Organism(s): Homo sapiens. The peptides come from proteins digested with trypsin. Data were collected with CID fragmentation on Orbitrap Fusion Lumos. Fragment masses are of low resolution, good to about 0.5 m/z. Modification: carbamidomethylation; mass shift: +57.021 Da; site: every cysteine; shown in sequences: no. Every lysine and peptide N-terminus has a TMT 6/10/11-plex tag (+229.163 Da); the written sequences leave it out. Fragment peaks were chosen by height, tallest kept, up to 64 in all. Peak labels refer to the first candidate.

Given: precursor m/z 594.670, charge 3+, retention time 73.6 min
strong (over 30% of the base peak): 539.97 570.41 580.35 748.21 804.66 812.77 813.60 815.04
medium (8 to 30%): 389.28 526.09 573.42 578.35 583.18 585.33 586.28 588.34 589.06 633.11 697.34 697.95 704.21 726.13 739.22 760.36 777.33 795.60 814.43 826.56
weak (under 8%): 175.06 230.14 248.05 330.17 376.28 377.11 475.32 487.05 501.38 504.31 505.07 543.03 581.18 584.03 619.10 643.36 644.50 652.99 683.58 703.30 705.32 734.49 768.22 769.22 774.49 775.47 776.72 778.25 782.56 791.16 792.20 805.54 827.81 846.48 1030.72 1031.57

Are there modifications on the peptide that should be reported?
None.

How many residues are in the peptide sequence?
10 amino acid residues.

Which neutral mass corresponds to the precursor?
1780.988 Da; that is (m/z − 1.00728) times 3.

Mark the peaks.
y1: 175.06
b1: 377.11
y3: 389.28
b4++: 475.32
b5++: 539.97
parent-H2O+++: 589.06
b6++: 633.11
y8++: 652.99
b7++: 697.34
y9++: 703.30
y5: 704.21
y5 isotope: 705.32
b8++: 748.21
b9-H2O++: 795.60
b9++: 804.66

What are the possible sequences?
  FTNKEWETIR, 99%

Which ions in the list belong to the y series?
y1, y3, y5, y8 and y9.

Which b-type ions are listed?
b1, b4, b5, b6, b7, b8 and b9.